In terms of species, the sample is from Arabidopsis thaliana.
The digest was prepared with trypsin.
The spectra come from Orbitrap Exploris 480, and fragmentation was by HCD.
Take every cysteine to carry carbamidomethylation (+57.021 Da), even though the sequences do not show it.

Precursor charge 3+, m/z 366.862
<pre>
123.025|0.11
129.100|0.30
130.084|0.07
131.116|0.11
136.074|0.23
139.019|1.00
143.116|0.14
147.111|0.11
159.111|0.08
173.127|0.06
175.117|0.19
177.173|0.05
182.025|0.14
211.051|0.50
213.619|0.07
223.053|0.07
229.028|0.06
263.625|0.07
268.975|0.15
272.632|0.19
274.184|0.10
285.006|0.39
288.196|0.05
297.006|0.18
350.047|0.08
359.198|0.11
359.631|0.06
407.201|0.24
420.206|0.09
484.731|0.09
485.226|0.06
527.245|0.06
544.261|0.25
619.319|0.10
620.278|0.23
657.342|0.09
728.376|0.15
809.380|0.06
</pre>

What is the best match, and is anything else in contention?
LQEALHTMR - 0.99

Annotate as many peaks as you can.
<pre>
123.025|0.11 ?
129.100|0.30 ?
130.084|0.07 ?
131.116|0.11 ?
136.074|0.23 ?
139.019|1.00 ?
143.116|0.14 ?
147.111|0.11 ?
159.111|0.08 ?
173.127|0.06 ?
175.117|0.19 y1
177.173|0.05 ?
182.025|0.14 ?
211.051|0.50 ?
213.619|0.07 ?
223.053|0.07 ?
229.028|0.06 ?
263.625|0.07 y4-H2O 2+
268.975|0.15 ?
272.632|0.19 y4 2+
274.184|0.10 ?
285.006|0.39 ?
288.196|0.05 ?
297.006|0.18 ?
350.047|0.08 ?
359.198|0.11 ?
359.631|0.06 ?
407.201|0.24 y3
420.206|0.09 y7-H2O 2+
484.731|0.09 y8-NH3 2+
485.226|0.06 ?
527.245|0.06 ?
544.261|0.25 y4
619.319|0.10 ?
620.278|0.23 ?
657.342|0.09 y5
728.376|0.15 y6
809.380|0.06 ?
</pre>

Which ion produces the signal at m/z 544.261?
The ion y4 gives the peak at m/z 544.261; it corresponds to the last 4 residues (HTMR), charge 1+.

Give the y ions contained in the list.
y1, y3, y4, y5 and y6.